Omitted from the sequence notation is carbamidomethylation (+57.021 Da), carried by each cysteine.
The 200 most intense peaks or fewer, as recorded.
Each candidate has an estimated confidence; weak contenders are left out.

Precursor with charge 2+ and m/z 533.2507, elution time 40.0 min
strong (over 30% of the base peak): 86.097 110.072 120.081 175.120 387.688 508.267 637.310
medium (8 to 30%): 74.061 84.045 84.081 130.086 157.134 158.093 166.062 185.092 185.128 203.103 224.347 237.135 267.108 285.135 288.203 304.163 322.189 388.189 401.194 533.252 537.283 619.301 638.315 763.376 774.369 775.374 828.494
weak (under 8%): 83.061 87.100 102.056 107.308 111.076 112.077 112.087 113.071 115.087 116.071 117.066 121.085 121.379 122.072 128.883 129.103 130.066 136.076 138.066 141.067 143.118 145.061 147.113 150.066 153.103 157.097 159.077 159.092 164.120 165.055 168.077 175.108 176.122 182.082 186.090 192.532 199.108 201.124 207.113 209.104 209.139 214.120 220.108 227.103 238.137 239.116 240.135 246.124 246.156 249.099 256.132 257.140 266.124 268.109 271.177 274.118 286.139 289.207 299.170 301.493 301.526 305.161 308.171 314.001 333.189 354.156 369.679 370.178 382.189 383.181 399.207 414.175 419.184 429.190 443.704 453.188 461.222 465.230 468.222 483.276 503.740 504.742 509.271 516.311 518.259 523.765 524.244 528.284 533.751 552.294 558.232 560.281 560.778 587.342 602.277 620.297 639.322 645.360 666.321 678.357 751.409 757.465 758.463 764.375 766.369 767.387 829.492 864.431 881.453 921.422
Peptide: GSFHEWFR
Confidence in the match: 0.99
Also possible: none found
Elemental formula: C51H64N14O12; Theoretical neutral mass: 1064.4828 Da; Precursor mass error: +3.8 ppm; Share of listed intensity explained: 51%; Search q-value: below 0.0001; Source protein: dTDP-4-dehydrorhamnose 3,5-epimerase (rfbC, A0ABY6I599); Organism: Streptomyces peucetius; Observed mass: 1064.487 Da; Order taken from the database: G1-S2
Assigned peaks: 84.05 imm. E-H2O, 102.06 imm. E, 110.07 imm. H, 111.08 imm. H 13C, 112.09 imm. R-NH3, 117.07 a2, 120.08 imm. F, 121.09 imm. F 13C, 145.06 b2, 158.09 y1-NH3, 159.09 imm. W, 175.12 y1, 176.12 y1 13C, 239.12 int HE-CO, 249.10 int HE-H2O, 257.14 int FH-CO, 267.11 int HE, 274.12 b3-H2O, 285.14 int FH, 305.16 y2-NH3, 322.19 y2, 387.69 y5++, 388.19 y5++ 13C, 401.19 a4, 414.18 int FHE, 429.19 b4, 453.19 int HEW, 461.22 y6++, 508.27 y3, 509.27 y3 13C, 524.24 parent-H2O++, 533.25 parent++, 533.75 parent++ 13C, 558.23 b5, 619.30 y4-H2O, 637.31 y4, 638.32 y4 13C, 639.32 y4 13C2, 774.37 y5, 775.37 y5 13C
Probably mixed in: TTTPEFGWK (2+), giving 147.11 y1, 203.10 b2, 537.28 y4, 666.32 y5, 763.38 y6, 864.43 y7

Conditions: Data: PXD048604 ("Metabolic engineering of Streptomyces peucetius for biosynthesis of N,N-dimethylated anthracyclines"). Sample source (organism): Streptomyces peucetius subsp. caesius. Protein cleavage by trypsin. Measured on Q Exactive HF (HCD).